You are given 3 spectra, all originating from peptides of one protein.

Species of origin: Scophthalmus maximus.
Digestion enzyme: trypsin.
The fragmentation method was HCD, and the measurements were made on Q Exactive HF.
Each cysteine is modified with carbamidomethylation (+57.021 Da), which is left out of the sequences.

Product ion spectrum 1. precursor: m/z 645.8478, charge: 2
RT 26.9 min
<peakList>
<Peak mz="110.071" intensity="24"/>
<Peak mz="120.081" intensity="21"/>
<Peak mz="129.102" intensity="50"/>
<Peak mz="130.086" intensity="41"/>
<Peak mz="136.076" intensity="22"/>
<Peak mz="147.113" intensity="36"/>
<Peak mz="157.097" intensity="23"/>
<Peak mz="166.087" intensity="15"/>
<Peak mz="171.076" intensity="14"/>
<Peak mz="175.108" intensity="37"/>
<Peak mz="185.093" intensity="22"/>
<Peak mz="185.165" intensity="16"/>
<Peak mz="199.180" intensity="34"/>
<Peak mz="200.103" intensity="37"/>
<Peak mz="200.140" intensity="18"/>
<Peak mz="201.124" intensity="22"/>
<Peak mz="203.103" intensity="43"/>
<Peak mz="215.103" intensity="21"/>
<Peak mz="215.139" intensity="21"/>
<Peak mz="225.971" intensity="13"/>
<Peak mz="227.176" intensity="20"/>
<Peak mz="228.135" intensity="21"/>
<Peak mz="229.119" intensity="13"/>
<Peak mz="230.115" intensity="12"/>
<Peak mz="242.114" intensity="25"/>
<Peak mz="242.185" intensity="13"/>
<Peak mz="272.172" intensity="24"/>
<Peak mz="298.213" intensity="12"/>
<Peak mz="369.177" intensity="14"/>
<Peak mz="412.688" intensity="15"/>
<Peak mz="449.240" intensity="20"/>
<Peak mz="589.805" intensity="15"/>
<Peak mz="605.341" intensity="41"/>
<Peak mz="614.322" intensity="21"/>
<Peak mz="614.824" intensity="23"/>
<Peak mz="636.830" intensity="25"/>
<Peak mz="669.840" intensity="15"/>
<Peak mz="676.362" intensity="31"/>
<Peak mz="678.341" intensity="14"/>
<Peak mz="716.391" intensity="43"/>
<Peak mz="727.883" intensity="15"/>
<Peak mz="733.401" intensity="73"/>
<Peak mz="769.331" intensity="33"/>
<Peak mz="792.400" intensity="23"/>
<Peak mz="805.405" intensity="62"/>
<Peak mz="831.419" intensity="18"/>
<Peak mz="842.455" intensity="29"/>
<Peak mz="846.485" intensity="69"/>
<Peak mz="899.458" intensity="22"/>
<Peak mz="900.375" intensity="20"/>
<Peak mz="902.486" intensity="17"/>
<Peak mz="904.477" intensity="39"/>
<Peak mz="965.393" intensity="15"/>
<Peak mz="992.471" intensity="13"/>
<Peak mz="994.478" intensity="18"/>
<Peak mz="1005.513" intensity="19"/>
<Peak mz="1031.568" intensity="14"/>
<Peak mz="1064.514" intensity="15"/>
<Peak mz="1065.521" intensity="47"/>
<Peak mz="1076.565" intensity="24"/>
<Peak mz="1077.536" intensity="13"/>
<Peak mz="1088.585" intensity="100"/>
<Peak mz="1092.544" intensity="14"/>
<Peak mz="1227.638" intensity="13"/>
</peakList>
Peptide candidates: {"TTGGQIQRPSVF": "99%"}
Fragment ions:
120.081,Imm-F
166.087,y(1)
175.108,a(2)
185.093,b(2)-H2O
203.103,b(2)
242.114,b(3)-H2O
449.240,y(4)
605.341,y(5)
733.401,y(6)
842.455,b(8)
846.485,y(7)
1031.568,y(9)
1088.585,y(10)

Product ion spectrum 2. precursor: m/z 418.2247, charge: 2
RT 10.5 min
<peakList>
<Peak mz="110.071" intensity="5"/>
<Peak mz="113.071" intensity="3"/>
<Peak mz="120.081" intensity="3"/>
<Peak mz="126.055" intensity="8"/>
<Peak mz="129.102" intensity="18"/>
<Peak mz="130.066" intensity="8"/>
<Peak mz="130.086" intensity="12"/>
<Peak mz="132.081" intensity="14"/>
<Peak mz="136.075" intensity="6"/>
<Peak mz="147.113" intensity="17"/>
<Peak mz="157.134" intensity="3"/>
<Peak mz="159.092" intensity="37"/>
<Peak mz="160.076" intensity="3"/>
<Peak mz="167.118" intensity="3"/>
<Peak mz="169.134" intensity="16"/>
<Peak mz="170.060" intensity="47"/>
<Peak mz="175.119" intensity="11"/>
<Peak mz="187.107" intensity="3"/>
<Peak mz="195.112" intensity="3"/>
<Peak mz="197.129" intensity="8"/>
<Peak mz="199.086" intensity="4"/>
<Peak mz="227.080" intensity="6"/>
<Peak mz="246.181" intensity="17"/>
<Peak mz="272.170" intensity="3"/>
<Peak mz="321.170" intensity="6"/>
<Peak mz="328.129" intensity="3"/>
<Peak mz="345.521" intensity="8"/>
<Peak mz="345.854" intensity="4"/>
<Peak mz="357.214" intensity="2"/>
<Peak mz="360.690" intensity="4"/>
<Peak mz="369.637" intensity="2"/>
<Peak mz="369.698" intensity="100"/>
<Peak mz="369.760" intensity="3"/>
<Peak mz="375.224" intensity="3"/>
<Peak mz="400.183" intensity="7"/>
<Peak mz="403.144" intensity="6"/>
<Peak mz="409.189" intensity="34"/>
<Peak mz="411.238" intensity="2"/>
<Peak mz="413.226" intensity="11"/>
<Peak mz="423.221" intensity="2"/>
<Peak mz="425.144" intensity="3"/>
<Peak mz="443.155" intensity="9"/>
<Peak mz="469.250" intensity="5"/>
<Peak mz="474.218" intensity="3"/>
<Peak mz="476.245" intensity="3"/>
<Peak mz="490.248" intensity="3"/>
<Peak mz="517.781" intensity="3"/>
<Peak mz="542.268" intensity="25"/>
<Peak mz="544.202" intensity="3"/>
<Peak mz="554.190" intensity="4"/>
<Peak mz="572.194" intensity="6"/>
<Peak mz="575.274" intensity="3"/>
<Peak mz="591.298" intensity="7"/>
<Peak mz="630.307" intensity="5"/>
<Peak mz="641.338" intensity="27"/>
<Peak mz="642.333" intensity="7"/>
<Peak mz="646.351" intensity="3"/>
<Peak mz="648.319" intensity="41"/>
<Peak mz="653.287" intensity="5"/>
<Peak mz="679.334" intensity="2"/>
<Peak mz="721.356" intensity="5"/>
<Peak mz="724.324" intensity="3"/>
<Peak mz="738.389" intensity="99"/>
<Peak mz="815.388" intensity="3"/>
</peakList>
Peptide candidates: {"PPVEHTR": "95%"}
Fragment ions:
110.071,Imm-H
167.118,a(2)
169.134,int. PV-CO
175.119,y(1)
195.112,b(2)
197.129,int. PV
321.170,y(5)++
360.690,y(6)-H2O++
369.698,y(6)++
413.226,y(3)
423.221,b(4)
542.268,y(4)
641.338,y(5)
721.356,y(6)-NH3
738.389,y(6)

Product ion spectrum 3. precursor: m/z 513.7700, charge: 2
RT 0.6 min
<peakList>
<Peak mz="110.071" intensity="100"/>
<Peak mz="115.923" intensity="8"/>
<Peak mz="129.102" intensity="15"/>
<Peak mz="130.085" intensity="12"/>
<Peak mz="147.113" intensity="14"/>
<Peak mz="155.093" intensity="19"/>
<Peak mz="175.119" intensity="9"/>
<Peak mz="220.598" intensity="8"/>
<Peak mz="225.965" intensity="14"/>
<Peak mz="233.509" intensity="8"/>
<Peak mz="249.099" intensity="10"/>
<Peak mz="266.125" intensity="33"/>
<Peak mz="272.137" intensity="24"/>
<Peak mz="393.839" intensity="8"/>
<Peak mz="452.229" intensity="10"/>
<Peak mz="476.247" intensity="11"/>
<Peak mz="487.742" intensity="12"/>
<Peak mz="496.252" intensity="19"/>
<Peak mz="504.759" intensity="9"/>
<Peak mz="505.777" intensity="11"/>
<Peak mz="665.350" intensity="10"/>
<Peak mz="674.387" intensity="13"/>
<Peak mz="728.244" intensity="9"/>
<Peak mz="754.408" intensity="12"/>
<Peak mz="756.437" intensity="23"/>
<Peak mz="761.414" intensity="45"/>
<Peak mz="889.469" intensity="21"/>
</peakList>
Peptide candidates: {"HQSVVNNTK": "99%"}
Fragment ions:
110.071,Imm-H
129.102,y(1)-H2O
130.085,y(1)-NH3
147.113,y(1)
249.099,b(2)-NH3
266.125,b(2)
452.229,b(4)
476.247,y(4)
504.759,prec-H2O++
665.350,b(6)
674.387,y(6)
761.414,y(7)
889.469,y(8)

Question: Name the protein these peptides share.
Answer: Ig-like domain-containing protein (A0A8D3AFN8).

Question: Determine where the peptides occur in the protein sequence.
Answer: TTGGQIQRPSVF (452-463), PPVEHTR (466-472), HQSVVNNTK (545-553).

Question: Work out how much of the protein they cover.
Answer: 28 of 583 amino acid residues (5%).